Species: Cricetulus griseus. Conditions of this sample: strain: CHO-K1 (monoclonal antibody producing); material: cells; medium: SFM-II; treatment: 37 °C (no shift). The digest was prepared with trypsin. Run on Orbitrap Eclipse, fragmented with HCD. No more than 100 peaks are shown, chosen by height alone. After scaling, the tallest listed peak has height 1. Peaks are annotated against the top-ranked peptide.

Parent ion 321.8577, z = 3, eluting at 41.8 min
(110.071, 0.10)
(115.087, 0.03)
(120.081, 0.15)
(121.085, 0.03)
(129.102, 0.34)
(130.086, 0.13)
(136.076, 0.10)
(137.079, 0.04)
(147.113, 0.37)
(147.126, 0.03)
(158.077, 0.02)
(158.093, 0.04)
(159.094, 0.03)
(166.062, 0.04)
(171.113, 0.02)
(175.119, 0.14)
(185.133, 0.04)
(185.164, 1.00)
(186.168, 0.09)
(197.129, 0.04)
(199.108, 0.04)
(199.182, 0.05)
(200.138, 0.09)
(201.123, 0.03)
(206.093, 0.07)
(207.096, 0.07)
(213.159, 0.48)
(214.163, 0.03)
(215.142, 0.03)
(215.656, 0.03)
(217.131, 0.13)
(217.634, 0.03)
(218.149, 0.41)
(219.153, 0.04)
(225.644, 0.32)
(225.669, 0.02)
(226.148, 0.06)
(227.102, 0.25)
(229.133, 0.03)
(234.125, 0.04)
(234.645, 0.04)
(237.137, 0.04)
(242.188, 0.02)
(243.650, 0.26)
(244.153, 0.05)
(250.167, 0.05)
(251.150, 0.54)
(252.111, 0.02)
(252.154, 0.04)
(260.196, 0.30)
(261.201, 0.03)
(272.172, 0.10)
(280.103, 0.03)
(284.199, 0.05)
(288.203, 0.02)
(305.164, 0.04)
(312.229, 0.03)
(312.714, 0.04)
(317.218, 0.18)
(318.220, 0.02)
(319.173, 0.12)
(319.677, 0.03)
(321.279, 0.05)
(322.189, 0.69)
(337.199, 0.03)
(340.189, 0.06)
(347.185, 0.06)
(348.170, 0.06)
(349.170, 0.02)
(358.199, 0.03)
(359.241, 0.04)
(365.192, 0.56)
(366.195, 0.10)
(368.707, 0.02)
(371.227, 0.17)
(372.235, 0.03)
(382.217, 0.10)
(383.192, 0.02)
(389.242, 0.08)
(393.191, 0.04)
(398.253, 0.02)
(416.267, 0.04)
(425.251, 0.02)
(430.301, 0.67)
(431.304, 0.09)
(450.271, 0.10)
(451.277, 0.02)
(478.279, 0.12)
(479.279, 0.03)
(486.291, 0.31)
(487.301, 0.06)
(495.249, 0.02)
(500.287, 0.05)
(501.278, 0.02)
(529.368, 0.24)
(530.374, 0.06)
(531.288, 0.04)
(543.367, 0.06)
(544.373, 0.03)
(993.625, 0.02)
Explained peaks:
147.113	y1
260.196	y2
389.242	y3
486.291	y4
243.650	y4(2+)
251.150	b2
365.192	b3
478.279	b4
129.102	y1-H2O
130.086	y1-NH3
242.188	y2-H2O
371.227	y3-H2O
234.645	y4-H2O(2+)
347.185	b3-H2O
337.199	a3
340.189	internal IPE
110.071	H immonium
244.153	y4(2+)+i
252.154	b2+i
261.201	y2+i
366.195	b3+i
479.279	b4+i
Match: LHNIPELK
Assignment confidence: 0.99
Mods: none
Precursor mass error: -3.8 ppm
Share of listed intensity explained: 33%
Bonds covered: 6 of 7
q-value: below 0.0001
Stretches of unproven order: L1-H2